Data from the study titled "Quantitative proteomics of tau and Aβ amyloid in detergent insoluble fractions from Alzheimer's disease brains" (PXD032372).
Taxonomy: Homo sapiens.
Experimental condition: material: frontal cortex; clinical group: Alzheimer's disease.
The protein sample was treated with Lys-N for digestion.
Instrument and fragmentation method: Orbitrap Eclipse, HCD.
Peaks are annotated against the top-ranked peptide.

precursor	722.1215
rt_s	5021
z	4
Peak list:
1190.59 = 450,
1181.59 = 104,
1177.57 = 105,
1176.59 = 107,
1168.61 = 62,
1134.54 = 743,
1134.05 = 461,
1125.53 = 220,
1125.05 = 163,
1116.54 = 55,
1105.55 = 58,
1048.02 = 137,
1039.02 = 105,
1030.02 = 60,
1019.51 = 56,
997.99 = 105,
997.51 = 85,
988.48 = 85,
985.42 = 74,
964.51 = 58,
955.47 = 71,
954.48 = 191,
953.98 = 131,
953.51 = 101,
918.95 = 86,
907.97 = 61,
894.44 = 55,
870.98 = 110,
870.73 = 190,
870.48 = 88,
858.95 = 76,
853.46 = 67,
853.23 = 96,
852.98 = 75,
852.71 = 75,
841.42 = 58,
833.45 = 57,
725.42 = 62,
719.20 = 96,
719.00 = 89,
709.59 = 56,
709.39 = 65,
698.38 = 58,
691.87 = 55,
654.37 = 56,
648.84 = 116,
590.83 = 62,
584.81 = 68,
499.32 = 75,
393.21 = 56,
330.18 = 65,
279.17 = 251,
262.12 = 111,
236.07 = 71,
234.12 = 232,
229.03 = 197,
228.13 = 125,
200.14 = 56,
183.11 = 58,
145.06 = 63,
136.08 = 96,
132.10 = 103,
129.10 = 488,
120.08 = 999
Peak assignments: y1+ (132.10) | y2+ (279.17) | y3+ (393.21) | b2++ (129.10) | b4+ (499.32) | b6+ (725.42) | b11+ (1168.61) | b11++ (584.81) | b12++ (648.84) | b13++ (698.38) | b18++ (953.98) | b20++ (1048.02) | b22++ (1134.05) | b23++ (1190.59) | b19-H2O++ (988.48) | b20-H2O++ (1039.02) | b22-H2O++ (1125.05) | b22-NH3++ (1125.53) | b23-H2O++ (1181.59) | int GS (145.06) | int QV-CO (200.14) | int QV (228.13) | int NF-CO (234.12) | int NF (262.12) | imm F (120.08) | b18++ iso1 (954.48) | b22++ iso1 (1134.54)
ID: KKIEPELDGSAQVTSHDASTN(+0.98)GLINFI
Confidence: 0.55
Other possibilities: KKIEPELDGSAQVTSHDASTNGLINFI as its M+1 isotope 0.35
The 1 Da shift has two readings: isotope or deamidation.
Protein's organism: Homo sapiens